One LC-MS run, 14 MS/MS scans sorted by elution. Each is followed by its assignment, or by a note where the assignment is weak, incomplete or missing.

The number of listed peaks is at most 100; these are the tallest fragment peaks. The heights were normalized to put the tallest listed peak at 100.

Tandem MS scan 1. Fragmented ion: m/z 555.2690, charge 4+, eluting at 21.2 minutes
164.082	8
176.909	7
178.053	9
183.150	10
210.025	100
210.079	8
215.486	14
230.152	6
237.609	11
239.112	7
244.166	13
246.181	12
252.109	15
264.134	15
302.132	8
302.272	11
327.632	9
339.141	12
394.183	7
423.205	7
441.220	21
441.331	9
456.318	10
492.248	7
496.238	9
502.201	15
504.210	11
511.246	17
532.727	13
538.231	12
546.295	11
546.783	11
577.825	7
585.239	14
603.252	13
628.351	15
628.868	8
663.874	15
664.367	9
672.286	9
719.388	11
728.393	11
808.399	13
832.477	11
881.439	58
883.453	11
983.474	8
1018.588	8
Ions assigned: {"y2": 246.181, "y4": 456.318, "y8": 832.477, "y10(2+)": 577.825, "y11(2+)": 628.351, "y12(2+)": 663.874, "y13(2+)": 728.393, "b2": 252.109, "b3": 339.141, "b4": 502.201, "b5": 603.252, "b5(2+)": 302.132, "y13-18(2+)": 719.388, "b5-18": 585.239}
Suggested sequence: HNSYTC(+57.02)EATH(+57.02)KTSTSPIVK, 0.45; alternatively HNSYTC(+57.02)EATHK(+57.02)TSTSPIVK, 0.30
Positional isomers that this scan does not fully resolve.

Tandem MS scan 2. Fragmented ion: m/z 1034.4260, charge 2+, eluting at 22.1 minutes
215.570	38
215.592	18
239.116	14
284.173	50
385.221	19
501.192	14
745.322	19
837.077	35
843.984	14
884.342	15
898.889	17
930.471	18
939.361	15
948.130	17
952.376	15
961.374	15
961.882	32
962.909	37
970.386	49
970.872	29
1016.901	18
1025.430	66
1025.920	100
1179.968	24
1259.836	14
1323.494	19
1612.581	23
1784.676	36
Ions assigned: {"y2": 284.173, "y3": 385.221, "y6": 745.322, "y15(2+)": 962.909, "b12": 1612.581, "b14": 1784.676, "b15(2+)": 961.374, "b14-17(2+)": 884.342, "b15-18(2+)": 952.376, "precursor-18(2+)": 1025.430, "precursor-17(2+)": 1025.920, "b15(2+) iso1": 961.882}
Suggested sequence: (+27.99)-DEYERHNSYTC(+57.02)EATHK, 0.40

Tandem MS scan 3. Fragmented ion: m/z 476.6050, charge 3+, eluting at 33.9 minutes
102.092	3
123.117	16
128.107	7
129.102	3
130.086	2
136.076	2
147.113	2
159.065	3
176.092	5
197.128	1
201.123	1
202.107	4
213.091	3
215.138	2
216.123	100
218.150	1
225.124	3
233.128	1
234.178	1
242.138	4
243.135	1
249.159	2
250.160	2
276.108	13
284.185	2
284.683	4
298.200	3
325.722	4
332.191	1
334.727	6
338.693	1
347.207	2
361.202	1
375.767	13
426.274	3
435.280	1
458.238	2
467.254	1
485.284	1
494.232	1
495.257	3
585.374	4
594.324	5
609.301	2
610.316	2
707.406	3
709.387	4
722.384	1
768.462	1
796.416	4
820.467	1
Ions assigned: {"y1": 147.113, "y2": 218.150, "y3": 332.191, "y4": 495.257, "y5": 594.324, "y6": 707.406, "b7(2+)": 361.202, "y1-18": 129.102, "y1-17": 130.086, "y2-17": 201.123, "Y immonium": 136.076}
Suggested sequence: QGKS(-18.01)PQLLVYNAK, 0.30

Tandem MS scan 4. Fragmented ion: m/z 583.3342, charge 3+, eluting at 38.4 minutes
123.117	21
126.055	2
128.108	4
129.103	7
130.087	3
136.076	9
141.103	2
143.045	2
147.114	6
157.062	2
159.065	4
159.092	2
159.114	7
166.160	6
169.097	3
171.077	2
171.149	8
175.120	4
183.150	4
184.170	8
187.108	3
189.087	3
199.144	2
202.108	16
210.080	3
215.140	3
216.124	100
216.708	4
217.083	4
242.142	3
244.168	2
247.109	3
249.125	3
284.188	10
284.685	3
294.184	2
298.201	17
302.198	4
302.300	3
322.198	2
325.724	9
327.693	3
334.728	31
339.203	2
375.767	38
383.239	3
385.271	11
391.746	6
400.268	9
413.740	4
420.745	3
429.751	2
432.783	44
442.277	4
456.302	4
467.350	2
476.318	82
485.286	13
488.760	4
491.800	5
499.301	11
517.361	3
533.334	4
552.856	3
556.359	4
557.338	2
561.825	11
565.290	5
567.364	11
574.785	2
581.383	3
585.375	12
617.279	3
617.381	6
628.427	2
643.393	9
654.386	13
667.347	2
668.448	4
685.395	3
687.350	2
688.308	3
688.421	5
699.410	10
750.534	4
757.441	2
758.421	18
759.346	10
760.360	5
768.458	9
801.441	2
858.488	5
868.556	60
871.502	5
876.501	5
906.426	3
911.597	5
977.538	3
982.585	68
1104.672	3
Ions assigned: {"y1": 175.120, "y3": 400.268, "y5": 556.359, "y6": 643.393, "y6(2+)": 322.198, "y7": 758.421, "y8": 871.502, "b5": 617.381, "b6": 688.421, "b8": 876.501, "y3-17": 383.239, "b7-18": 757.441, "b8-18": 858.488, "b8-18(2+)": 429.751, "Y immonium": 136.076}
Suggested sequence: RLIYAASTLDSGVPKR as its M+1 isotope, 0.90
Theoretical neutral mass: 1745.9788 Da | Source protein: Immunoglobulin kappa chain variable 9-124 (Igkv9-124, A0A0G2JDR3) | Residues: 68-83 | Organism: Mus musculus

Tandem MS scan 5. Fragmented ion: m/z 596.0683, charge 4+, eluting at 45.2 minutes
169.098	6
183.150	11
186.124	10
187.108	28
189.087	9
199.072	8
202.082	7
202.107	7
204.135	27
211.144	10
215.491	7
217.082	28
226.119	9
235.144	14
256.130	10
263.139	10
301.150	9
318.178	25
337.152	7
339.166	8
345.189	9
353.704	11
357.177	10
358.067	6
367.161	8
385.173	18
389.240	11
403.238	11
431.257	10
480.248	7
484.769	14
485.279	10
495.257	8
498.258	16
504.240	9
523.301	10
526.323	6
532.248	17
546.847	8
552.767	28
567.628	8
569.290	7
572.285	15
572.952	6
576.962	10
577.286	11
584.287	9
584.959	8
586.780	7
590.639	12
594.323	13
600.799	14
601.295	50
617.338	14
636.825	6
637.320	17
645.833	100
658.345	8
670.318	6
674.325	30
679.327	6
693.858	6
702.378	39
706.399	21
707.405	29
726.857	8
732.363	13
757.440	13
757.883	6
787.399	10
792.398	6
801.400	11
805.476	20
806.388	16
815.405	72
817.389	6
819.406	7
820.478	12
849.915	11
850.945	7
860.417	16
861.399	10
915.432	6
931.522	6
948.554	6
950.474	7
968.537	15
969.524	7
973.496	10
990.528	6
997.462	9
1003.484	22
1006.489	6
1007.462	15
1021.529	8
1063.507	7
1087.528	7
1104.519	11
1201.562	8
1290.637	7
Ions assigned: {"y8": 1007.462, "y8(2+)": 504.240, "y9": 1104.519, "y9(2+)": 552.767, "y10": 1201.562, "y10(2+)": 601.295, "b7": 706.399, "b7(2+)": 353.704, "b8": 805.476, "b8(2+)": 403.238, "b9": 968.537, "b9(2+)": 484.769, "y10-64(2+)": 569.290, "b7-17(2+)": 345.189}
Suggested sequence: GPVRAPQVYVLPPPAEEM(+15.99)TK(+58.01)K, 0.25; alternatively GPVRAPQVYVLPPPAEEM(+15.99)TKK(+58.01), 0.05
Positional isomers that this scan does not fully resolve.

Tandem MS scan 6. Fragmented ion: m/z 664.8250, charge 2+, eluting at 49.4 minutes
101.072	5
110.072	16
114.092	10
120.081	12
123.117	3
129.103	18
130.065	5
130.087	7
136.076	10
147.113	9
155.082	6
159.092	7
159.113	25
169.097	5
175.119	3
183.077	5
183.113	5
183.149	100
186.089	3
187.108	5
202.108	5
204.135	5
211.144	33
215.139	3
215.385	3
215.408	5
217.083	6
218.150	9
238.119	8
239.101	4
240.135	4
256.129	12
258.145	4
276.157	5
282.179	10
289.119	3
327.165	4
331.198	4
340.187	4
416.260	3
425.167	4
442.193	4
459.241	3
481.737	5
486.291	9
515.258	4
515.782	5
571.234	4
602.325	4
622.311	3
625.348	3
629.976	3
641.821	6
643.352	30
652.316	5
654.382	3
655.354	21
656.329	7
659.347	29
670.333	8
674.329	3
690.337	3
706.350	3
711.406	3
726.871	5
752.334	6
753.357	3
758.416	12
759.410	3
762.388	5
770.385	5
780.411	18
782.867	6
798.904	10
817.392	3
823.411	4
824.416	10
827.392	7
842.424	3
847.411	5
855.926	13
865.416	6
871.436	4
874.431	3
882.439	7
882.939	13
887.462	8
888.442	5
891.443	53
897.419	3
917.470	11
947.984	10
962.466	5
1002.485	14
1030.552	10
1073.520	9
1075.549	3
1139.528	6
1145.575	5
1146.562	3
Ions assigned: {"y1": 175.119, "y4": 416.260, "y6": 602.325, "y7": 659.347, "y8": 758.416, "y9": 887.462, "y10": 1002.485, "y11": 1073.520, "b2": 256.129, "b3": 327.165, "b4": 442.193, "b5": 571.234, "b2-18": 238.119, "b2-17": 239.101, "b4-17": 425.167, "a1": 114.092}
Suggested sequence: (+42.01)-VNADEVGGEALGR, 0.75

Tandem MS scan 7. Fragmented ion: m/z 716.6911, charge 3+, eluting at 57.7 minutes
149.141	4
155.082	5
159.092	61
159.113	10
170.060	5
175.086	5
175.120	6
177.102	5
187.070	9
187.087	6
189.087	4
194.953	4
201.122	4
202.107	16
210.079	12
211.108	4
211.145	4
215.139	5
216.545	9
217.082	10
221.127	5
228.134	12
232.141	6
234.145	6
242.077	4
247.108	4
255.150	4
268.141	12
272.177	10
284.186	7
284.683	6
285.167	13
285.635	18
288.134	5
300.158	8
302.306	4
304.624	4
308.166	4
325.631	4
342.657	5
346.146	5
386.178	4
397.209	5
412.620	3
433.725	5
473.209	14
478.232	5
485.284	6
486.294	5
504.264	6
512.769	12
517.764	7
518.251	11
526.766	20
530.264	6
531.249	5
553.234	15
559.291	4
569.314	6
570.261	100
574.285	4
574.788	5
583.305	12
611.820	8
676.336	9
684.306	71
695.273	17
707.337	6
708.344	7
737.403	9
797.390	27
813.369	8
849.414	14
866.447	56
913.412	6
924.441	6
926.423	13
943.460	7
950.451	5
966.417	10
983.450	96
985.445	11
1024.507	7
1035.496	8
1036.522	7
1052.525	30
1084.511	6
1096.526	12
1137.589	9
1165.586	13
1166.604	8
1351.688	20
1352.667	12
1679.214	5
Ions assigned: {"y8": 926.423, "y9": 983.450, "y10": 1096.526, "b2": 285.167, "b7": 737.403, "b8": 866.447, "b8(2+)": 433.725, "b9": 1052.525, "b9(2+)": 526.766, "b10(2+)": 583.305, "b11(2+)": 611.820, "y9-17": 966.417, "b2-17": 268.141, "b8-17": 849.414, "b9-17": 1035.496, "b9-18(2+)": 517.764, "b9-17(2+)": 518.251, "b10-17(2+)": 574.788, "W immonium": 159.092}
Suggested sequence: QRPGQGLEWIGRIHPSDSD, 0.90
Theoretical neutral mass: 2147.0508 Da

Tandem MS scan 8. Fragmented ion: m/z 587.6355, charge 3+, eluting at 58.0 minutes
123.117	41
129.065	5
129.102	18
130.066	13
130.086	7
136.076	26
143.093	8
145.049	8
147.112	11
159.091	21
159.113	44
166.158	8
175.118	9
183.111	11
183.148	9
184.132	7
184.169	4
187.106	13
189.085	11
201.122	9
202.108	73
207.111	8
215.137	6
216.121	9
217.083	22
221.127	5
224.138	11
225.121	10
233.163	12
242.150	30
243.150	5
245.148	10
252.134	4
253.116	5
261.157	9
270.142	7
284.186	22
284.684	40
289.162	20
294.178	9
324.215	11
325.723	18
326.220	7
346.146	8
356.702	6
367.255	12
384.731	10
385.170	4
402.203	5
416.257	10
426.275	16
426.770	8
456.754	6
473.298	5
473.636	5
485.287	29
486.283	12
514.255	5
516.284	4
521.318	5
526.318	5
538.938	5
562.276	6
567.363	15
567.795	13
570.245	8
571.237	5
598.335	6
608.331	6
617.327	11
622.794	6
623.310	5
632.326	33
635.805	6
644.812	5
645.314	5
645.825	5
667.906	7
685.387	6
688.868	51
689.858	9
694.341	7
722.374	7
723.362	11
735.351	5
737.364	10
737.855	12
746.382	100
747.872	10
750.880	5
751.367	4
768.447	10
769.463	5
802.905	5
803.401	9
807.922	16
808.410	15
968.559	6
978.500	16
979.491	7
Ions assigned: {"y1": 175.118, "y2": 289.162, "y4": 516.284, "y5": 617.327, "y8": 978.500, "y9(2+)": 567.795, "y10(2+)": 632.326, "y11(2+)": 688.868, "y12(2+)": 746.382, "b2": 270.142, "b3": 385.170, "b10(2+)": 623.310, "y12-18(2+)": 737.364, "y12-17(2+)": 737.855, "b2-18": 252.134, "b2-17": 253.116, "a1": 129.065, "a2": 242.150, "Y immonium": 136.076}
Suggested sequence: (+42.01)-NLDIERPTYTNLNR, 0.70

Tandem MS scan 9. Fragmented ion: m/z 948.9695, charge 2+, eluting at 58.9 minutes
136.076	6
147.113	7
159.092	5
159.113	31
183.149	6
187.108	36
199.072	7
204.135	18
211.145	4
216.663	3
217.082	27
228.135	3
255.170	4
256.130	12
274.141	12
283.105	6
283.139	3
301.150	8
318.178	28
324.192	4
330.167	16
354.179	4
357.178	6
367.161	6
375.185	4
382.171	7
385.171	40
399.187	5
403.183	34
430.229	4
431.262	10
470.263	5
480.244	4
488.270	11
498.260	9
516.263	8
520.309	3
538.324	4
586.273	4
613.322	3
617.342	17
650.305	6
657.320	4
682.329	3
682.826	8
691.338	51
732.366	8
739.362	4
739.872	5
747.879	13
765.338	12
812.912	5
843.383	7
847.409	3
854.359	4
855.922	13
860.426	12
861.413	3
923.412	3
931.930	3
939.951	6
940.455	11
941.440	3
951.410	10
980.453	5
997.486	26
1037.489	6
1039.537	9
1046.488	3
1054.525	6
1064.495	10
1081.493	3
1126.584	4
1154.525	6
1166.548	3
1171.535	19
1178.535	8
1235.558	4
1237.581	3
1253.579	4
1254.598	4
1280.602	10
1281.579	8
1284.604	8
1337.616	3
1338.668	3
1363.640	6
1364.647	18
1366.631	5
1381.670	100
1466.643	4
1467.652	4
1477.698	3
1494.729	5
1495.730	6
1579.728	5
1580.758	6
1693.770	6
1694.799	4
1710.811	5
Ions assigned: no assignments
Suggested sequence: unknown

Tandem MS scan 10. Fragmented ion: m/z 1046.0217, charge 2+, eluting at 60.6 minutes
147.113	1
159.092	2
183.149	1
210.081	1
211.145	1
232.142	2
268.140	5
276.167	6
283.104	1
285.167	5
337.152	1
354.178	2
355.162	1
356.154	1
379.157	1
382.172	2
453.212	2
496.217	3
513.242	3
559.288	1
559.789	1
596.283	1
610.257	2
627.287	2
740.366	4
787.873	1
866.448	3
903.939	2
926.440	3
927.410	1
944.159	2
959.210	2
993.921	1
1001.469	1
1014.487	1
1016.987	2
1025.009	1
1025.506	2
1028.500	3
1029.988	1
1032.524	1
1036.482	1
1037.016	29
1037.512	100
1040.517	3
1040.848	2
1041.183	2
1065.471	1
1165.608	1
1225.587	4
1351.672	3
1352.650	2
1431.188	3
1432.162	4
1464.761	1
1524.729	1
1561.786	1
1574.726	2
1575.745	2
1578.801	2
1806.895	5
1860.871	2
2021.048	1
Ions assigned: {"y2": 232.142, "y5": 513.242, "y6": 627.287, "y7": 740.366, "y9": 926.440, "y11": 1225.587, "y14": 1524.729, "y17": 1806.895, "y17(2+)": 903.939, "b2": 285.167, "b8": 866.448, "b10": 1165.608, "b12": 1351.672, "b13": 1464.761, "b14": 1578.801, "y5-17": 496.217, "y6-17": 610.257, "b2-17": 268.140, "b14-17": 1561.786, "precursor-18(2+)": 1037.016, "precursor-17(2+)": 1037.512, "W immonium": 159.092}
Suggested sequence: QRPGQGLEWIGEINPSN(-17.03)GR, 0.35

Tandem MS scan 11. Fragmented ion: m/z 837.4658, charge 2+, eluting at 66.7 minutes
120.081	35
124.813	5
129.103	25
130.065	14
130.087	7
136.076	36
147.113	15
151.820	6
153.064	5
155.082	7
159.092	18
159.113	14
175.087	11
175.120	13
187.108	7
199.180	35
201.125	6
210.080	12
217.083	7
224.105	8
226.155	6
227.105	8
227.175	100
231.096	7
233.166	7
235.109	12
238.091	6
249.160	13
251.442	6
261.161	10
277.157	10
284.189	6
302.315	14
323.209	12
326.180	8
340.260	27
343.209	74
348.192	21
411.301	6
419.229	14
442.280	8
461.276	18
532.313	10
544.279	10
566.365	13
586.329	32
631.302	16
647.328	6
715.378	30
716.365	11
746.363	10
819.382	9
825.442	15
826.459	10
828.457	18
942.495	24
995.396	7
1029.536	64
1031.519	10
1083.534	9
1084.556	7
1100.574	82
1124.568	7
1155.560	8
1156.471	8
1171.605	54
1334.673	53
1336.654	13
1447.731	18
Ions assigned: {"y1": 175.120, "y3": 343.209, "y4": 442.280, "y6": 586.329, "y7": 715.378, "y8": 828.457, "y9": 942.495, "y10": 1029.536, "y11": 1100.574, "y12": 1171.605, "y13": 1334.673, "y14": 1447.731, "b2": 227.175, "b3": 340.260, "y3-17": 326.180, "y11-17": 1083.534, "a2": 199.180, "internal-ES": 217.083, "internal-YA": 235.109, "internal-IY-28": 249.160, "internal-IY": 277.157, "internal-IYA": 348.192, "internal-IYAA": 419.229, "internal-LIYA": 461.276, "Y immonium": 136.076}
Suggested sequence: LLIYAASNLESGVPAR, 0.75

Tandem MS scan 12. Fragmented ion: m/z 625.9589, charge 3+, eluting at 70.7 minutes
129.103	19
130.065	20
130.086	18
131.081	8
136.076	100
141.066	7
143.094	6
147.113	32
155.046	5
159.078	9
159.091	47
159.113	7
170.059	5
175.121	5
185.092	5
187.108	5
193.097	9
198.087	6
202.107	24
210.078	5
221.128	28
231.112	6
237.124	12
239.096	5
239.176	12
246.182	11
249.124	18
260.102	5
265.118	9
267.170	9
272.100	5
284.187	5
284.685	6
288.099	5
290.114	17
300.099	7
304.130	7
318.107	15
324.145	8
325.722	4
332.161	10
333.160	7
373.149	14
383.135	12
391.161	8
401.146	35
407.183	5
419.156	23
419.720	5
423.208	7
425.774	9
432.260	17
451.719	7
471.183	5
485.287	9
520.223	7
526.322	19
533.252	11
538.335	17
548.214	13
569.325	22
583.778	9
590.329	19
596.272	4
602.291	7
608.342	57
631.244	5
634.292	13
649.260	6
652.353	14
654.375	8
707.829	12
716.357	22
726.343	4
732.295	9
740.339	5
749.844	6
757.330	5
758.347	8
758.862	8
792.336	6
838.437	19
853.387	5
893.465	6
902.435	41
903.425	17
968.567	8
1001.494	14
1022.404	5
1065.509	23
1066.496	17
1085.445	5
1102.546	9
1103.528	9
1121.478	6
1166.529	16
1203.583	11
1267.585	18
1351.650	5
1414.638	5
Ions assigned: {"y1": 147.113, "y2": 246.182, "y3": 432.260, "y4": 569.325, "y5": 716.357, "y6": 902.435, "y6(2+)": 451.719, "y7": 1065.509, "y7(2+)": 533.252, "b2": 159.078, "y1-18": 129.103, "y1-17": 130.086, "y5-64": 652.353, "y6-64": 838.437, "y6-64(2+)": 419.720, "y7-64": 1001.494, "y11-18(2+)": 740.339, "b2-18": 141.066, "b3-18": 198.087, "a2": 131.081, "internal-FPS": 332.161, "internal-WM(+15.99)H": 471.183, "Y immonium": 136.076, "W immonium": 159.091}
Suggested sequence: ASGYTFPSYWM(+15.99)HWVK, 0.98
Theoretical neutral mass: 1874.8450 Da

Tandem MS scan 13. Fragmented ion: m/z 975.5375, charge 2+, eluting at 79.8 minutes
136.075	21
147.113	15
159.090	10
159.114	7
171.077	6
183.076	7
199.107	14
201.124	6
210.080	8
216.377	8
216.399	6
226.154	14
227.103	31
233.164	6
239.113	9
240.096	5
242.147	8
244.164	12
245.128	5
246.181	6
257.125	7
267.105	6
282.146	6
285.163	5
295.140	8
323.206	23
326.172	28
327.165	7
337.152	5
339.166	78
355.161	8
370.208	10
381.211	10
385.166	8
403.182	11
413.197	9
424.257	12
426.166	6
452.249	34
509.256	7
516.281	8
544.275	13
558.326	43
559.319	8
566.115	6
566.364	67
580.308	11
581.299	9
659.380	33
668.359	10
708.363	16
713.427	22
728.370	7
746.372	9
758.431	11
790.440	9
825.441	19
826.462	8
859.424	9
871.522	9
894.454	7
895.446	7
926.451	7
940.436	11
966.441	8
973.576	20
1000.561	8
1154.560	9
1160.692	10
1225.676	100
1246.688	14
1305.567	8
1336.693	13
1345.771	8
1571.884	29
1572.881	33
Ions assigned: {"y1": 147.113, "y2": 246.181, "y6": 558.326, "y7": 659.380, "y8": 758.431, "y9": 871.522, "y10": 1000.561, "y13": 1225.676, "y14-17": 1336.693, "y14-18(2+)": 668.359, "b3-17": 339.166, "b4-17": 452.249, "b5-17": 580.308, "b6-17": 708.363, "internal-TPGA": 327.165, "internal-PGAE": 355.161, "internal-QLQ": 370.208}
Suggested sequence: QVQLQQPGAELVTPGASVK, 0.35

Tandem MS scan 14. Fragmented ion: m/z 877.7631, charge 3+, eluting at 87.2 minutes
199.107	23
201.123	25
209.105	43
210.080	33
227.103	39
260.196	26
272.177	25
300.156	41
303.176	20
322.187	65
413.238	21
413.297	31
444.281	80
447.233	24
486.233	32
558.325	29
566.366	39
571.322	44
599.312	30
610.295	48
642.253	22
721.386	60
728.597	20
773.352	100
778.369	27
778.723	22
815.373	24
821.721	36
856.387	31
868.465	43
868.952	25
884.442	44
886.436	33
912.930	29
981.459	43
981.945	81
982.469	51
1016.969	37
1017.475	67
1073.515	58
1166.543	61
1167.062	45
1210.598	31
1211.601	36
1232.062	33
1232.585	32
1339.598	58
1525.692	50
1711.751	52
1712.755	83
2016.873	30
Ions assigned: {"y2": 260.196, "y4": 444.281, "y5": 558.325, "y6": 721.386, "y7": 884.442, "y11": 1339.598, "y12": 1525.692, "y13": 1711.751, "y13(2+)": 856.387, "y14(2+)": 912.930, "y15(2+)": 981.459, "y16(2+)": 1016.969, "y17(2+)": 1073.515, "y18(2+)": 1166.543, "b3": 300.156, "b4": 486.233, "b5": 599.312, "a5": 571.322, "internal-LAH": 322.187, "y16(2+) iso1": 1017.475, "y13 iso1": 1712.755}
Suggested sequence: GLEWLAHIWWN(-17.03)DDKYYNPSLK, 0.70

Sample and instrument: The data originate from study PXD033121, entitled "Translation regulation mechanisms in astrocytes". The specimen is from Mus musculus. Astrocyte polyribosome-associated proteins were identified by translating ribosome affinity purification (anti-GFP pull-down) from brains of BacTRAP mice expressing eGFP-tagged ribosomal protein L10a in astrocytes (Aldh1l1 promoter). Wild-type mouse brains processed the same way serve as negative controls; five biological replicates per genotype. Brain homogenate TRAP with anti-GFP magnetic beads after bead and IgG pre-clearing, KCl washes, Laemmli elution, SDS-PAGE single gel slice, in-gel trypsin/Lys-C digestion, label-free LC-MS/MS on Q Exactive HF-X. Proteins were digested with trypsin. Fragmented by HCD.